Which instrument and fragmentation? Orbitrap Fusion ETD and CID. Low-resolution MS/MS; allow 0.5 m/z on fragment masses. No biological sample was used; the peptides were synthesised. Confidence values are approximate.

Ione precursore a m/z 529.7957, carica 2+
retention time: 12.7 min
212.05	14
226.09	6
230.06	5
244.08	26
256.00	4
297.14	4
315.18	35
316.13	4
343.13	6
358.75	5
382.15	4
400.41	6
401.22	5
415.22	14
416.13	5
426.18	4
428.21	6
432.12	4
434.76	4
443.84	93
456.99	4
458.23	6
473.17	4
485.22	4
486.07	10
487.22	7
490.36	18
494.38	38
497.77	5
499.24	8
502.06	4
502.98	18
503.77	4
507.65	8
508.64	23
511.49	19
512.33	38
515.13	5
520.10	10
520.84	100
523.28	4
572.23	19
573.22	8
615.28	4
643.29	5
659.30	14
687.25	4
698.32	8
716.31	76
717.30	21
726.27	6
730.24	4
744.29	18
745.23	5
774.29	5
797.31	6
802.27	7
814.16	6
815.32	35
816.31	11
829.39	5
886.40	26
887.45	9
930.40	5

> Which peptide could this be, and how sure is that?
ATGLGSKEAPK
ID confidence: 99%

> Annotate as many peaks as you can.
- 244.08: y2
- 315.18: y3
- 572.23: y5
- 659.30: y6
- 716.31: y7
- 829.39: y8
- 415.22: y8^2
- 886.40: y9
- 443.84: y9^2
- 494.38: y10^2
- 230.06: b3
- 343.13: b4
- 615.28: b7
- 744.29: b8
- 815.32: b9
- 226.09: y2-H2O
- 297.14: y3-H2O
- 426.18: y4-H2O
- 698.32: y7-H2O
- 212.05: b3-H2O
- 382.15: b5-H2O
- 726.27: b8-H2O
- 797.31: b9-H2O
- 520.84: precursor-H2O^2
- 573.22: y5+i
- 717.30: y7+i
- 745.23: b8+i
- 816.31: b9+i
- 887.45: y9+i

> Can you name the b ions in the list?
b3, b4, b7, b8 and b9.

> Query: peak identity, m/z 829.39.
Identity of m/z 829.39: y8 - the last 8 residues (LGSKEAPK), charge 1+.

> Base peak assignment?
m/z 520.84 is due to precursor-H2O^2, that is, the whole peptide after loss of water.